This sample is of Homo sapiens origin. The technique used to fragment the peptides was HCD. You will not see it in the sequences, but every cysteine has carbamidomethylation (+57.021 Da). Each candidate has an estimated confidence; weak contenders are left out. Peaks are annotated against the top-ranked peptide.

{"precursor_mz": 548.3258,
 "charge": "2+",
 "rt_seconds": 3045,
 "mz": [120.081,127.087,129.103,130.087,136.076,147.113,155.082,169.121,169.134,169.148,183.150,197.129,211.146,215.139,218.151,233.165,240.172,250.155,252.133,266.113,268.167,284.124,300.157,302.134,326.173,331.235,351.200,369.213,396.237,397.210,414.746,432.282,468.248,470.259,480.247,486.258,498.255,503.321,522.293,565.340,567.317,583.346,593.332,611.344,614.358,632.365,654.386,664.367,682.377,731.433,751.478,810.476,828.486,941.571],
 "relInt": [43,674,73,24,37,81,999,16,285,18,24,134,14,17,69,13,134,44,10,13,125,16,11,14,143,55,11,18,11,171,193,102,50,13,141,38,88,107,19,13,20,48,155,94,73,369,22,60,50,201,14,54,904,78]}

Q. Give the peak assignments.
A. 155.08 is b(2); 828.49 is y(8); 127.09 is a(2); 632.37 is y(6); 169.13 is internal PV-CO; 731.43 is y(7); 414.75 is y(8)++; 397.21 is internal PVEA; 593.33 is b(6); 326.17 is internal PVE; 197.13 is internal PV; 240.17 is a(3); 268.17 is b(3); 503.32 is y(5); 432.28 is y(4); 611.34 is internal PVEATL; 498.26 is internal PVEAT; 147.11 is y(1); 941.57 is y(9); 129.10 is y(1)-H2O; 614.36 is y(6)-H2O; 218.15 is y(2); 664.37 is b(7); 331.24 is y(3); 810.48 is y(8)-H2O; 250.16 is b(3)-H2O; 130.09 is y(1)-NH3; 183.15 is internal PL-CO; 215.14 is internal TL; 284.12 is internal EAT-H2O; 302.13 is internal EAT; 211.15 is internal PL; 565.34 is a(6); 300.16 is internal VEA

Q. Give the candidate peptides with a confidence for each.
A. GPLPVEATLAK (prob. 99%)

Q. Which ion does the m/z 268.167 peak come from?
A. That's b(3) at m/z 268.167, in other words the first 3 residues (GPL), charge 1+.